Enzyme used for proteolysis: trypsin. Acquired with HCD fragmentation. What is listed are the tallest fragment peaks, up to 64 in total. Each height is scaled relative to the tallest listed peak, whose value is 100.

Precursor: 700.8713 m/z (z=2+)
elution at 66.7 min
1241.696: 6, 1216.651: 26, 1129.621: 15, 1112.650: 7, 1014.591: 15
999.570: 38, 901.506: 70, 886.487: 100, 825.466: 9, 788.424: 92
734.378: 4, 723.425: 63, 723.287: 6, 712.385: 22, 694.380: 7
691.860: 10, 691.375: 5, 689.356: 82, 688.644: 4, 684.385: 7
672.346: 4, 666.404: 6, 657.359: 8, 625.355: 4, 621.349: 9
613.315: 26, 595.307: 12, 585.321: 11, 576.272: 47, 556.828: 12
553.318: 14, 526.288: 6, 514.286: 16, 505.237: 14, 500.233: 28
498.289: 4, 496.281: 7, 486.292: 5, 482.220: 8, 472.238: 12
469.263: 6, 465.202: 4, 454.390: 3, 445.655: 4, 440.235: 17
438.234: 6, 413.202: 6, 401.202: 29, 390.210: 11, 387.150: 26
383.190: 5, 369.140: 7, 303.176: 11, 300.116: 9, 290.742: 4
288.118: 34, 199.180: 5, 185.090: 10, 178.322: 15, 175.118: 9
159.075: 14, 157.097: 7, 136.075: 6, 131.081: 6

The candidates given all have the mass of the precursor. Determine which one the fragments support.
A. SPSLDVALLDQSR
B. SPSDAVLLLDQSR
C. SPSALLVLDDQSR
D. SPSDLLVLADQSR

Choice D (SPSDLLVLADQSR).

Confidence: 0.99
Marked peaks: 157.10 -> a2, 175.12 -> y1, 185.09 -> b2, 300.12 -> int. PSD, 369.14 -> b4-H2O, 387.15 -> b4, 390.21 -> y3, 413.20 -> int. PSDL, 472.24 -> a5, 482.22 -> b5-H2O, 500.23 -> b5, 505.24 -> y4, 526.29 -> int. PSDLL, 576.27 -> y5, 585.32 -> a6, 595.31 -> b6-H2O, 613.32 -> b6, 625.36 -> int. PSDLLV, 657.36 -> y12++, 689.36 -> y6, 691.86 -> parent-H2O++, 694.38 -> b7-H2O, 712.39 -> b7, 788.42 -> y7, 825.47 -> b8, 901.51 -> y8, 1014.59 -> y9, 1129.62 -> y10, 1216.65 -> y11